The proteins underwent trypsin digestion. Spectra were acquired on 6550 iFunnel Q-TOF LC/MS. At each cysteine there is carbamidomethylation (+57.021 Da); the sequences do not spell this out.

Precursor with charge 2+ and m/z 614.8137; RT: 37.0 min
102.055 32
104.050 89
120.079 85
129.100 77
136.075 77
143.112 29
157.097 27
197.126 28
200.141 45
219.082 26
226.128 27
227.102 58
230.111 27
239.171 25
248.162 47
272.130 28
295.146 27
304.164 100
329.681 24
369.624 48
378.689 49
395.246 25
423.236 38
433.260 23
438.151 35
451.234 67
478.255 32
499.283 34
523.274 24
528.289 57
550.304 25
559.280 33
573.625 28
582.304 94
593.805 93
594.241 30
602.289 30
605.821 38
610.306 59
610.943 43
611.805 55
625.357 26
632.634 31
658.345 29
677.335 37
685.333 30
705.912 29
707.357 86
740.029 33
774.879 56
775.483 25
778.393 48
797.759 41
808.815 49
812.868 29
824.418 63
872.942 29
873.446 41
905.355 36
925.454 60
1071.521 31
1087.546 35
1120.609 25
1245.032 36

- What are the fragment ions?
  imm(E): 102.06
imm(F): 120.08
a1: 129.10
b1: 157.10
y2: 248.16
b2: 304.16
a3: 423.24
b3: 451.23
y7: 707.36
y8: 778.39
y9: 925.45

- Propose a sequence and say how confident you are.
  [Carbamyl]-IFFAGTETATK (high)

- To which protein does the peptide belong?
  Amine oxidase [flavin-containing] A (MAOA, P21397), residues 430 to 440.

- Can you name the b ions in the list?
  b1, b2 and b3.

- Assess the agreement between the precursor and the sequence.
  From the calculated m/z, 614.8141, an error of -0.6 ppm follows.